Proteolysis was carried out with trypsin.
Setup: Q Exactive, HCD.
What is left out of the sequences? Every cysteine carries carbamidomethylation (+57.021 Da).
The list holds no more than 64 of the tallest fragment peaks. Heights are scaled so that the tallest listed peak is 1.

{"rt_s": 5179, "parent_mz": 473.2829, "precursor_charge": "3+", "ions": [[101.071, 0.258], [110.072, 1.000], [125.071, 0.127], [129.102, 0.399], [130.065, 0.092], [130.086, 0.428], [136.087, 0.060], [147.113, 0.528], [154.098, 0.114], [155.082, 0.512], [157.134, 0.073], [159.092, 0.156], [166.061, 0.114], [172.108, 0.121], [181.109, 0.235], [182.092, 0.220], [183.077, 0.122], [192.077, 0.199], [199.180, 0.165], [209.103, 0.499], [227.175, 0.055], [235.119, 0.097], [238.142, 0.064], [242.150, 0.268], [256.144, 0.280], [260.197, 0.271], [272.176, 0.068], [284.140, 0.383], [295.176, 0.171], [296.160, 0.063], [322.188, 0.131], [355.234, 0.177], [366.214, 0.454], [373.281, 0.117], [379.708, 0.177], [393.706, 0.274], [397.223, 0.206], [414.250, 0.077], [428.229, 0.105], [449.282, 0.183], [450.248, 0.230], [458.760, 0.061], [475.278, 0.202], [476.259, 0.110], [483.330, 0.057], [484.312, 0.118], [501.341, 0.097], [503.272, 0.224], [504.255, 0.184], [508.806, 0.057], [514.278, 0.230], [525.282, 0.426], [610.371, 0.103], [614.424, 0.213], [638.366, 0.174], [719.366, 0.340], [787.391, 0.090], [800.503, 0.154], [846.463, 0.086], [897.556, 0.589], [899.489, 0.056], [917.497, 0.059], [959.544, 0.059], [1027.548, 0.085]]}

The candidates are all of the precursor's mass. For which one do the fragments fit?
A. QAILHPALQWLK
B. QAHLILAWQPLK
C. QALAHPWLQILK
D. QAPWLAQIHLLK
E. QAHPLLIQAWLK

QALAHPWLQILK, choice C.

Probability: 99%
Matched peaks:
147.11 → y1
260.20 → y2
373.28 → y3
501.34 → y4
614.42 → y5
800.50 → y6
897.56 → y7
449.28 → y7++
917.50 → b8
129.10 → y1-H2O
130.09 → y1-NH3
483.33 → y4-H2O
484.31 → y4-NH3
182.09 → b2-H2O
183.08 → b2-NH3
295.18 → b3-H2O
296.16 → b3-NH3
366.21 → b4-H2O
503.27 → b5-H2O
504.26 → b5-NH3
787.39 → b7-NH3
393.71 → b7-H2O++
899.49 → b8-H2O
450.25 → b8-H2O++
1027.55 → b9-H2O
514.28 → b9-H2O++
101.07 → a1
172.11 → a2
181.11 → internal AH-CO
199.18 → internal IL-CO
209.10 → internal AH
227.18 → internal IL
235.12 → internal HP
242.15 → internal LQ
256.14 → internal PW-CO
284.14 → internal PW
322.19 → internal LAH
355.23 → internal LQI
397.22 → internal PWL
428.23 → internal WLQ
525.28 → internal PWLQ
638.37 → internal PWLQI
110.07 → immonium H
159.09 → immonium W